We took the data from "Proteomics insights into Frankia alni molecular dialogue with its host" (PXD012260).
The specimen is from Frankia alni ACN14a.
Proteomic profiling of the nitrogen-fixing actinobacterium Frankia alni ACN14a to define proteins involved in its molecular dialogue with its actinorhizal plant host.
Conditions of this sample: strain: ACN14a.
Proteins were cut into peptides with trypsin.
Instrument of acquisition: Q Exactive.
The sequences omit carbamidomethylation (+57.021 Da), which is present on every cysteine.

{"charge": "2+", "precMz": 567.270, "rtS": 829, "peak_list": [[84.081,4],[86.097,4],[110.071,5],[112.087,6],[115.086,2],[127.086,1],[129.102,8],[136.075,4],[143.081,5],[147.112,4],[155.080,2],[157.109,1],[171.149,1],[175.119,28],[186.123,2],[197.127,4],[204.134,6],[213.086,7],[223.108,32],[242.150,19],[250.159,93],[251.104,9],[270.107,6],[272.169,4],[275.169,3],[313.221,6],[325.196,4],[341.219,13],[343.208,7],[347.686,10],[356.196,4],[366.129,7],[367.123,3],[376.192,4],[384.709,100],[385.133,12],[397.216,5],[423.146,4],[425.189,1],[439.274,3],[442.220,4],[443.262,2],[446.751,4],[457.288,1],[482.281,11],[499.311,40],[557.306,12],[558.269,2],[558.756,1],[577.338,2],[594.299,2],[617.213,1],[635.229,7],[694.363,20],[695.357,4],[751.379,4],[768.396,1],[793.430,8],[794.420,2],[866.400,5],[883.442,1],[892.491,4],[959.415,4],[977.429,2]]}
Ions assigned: imm(R-NH3) at 112.087, internal-GP-CO at 127.086, imm(Y) at 136.075, internal-GP at 155.080, y1-H2O at 157.109, y1 at 175.119, internal-PD at 213.086, a2 at 223.108, b2 at 251.104, internal-DGP at 270.107, internal-PAR at 325.196, y6-NH3++ at 347.686, y6++ at 356.196, b3 at 366.129, y7-NH3++ at 376.192, y7++ at 384.709, internal-DGPD at 385.133, b4 at 423.146, y8++ at 442.220, y4-NH3 at 482.281, y4 at 499.311, precursor-H2O++ at 558.269, precursor-NH3++ at 558.756, b6-H2O at 617.213, b6 at 635.229, y6-NH3 at 694.363, y7-NH3 at 751.379, y7 at 768.396, y8-NH3 at 866.400, y8 at 883.442, b9 at 959.415
Leading candidate: SYDGPDPARR (confidence 0.99)
PTMs: none | Elemental formula: C47H72N16O17 | Calculated mass: 1132.5261 Da | Intensity explained: 58% | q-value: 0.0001 | From protein: Aminodeoxyfutalosine synthase (mqnE, Q0RRZ0) | Taxon: Frankia alni | Order taken from the database: S1-Y2, P5-D6, P7-R9
Likely interfering peptide: AAVVVHGGPAAGK, 2+, precursor 567.33. Ions: b2 at 143.081, y1 at 147.112, y2 at 204.134, b3 at 242.150, y3 at 275.169, b4 at 341.219, y5 at 443.262, y7 at 557.306, y9 at 793.430